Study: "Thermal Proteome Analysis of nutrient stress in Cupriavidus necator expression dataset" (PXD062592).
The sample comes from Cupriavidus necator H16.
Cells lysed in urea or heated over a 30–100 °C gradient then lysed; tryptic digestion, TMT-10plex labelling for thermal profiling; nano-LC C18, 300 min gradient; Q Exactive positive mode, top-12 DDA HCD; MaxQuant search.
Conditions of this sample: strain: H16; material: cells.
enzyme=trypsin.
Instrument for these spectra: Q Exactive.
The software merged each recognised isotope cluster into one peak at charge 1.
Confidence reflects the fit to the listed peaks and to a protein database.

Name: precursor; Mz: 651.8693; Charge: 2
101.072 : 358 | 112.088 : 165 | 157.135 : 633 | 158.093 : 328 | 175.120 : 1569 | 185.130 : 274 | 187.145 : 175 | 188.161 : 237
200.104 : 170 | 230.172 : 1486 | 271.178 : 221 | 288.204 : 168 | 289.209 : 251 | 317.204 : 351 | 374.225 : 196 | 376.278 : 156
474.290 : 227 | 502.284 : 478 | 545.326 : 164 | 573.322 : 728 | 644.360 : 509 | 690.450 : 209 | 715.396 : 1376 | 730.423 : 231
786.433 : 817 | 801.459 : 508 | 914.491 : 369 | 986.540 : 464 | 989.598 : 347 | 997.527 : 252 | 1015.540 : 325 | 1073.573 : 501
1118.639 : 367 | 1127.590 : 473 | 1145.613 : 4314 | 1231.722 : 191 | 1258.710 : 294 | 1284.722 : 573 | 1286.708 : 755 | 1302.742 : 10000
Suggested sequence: (tmt)-SGQAAAAQTLR, 0.99
Molecular formula: C51[13C]4H96N17[15N]O18
Calculated monoisotopic mass: 1301.7255 Da
Mass error: -1.1 ppm
Intensity explained: 69%
Bond coverage: 10 of 10
Residues the ladder does not order: none
Labelled peaks: 101.072 Imm-Q, 112.088 Imm-R-NH3, 158.093 y1-NH3, 175.120 y1, 230.172 tag ion, 271.178 y2-NH3, 288.204 y2, 289.209 a1, 317.204 b1, 374.225 b2, 474.290 a3, 502.284 b3, 545.326 a4, 573.322 b4, 644.360 b5, 715.396 b6, 730.423 y7, 786.433 b7, 801.459 y8, 914.491 b8, 986.540 y10, 997.527 b9-H2O, 1015.540 b9, 1302.742 precursor